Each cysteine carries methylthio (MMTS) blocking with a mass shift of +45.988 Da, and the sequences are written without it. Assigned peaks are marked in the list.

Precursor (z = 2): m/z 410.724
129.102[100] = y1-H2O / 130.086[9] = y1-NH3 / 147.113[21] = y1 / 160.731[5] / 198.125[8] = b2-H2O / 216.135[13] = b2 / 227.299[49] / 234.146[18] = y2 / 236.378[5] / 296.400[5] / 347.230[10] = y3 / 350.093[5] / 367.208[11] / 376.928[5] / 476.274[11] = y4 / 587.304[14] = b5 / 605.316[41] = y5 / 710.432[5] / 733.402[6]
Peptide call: KSEELSK [0.95]
Mods: none; Calculated mass: 819.4338 Da; Intensity explained: 72%; Species: Arabidopsis thaliana; Cleavage: one end was not made by the enzyme

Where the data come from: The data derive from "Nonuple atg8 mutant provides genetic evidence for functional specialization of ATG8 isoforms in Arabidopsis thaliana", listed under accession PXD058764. The sample was prepared from Arabidopsis thaliana. Sample details: strain: Col-0; material: seedlings, 7-day-old; extract: streptavidin pull-down of biotinylated proteins, on-bead trypsin digest. Digestion protease: trypsin. Fragment spectra were generated by HCD and measured on Orbitrap Exploris 480.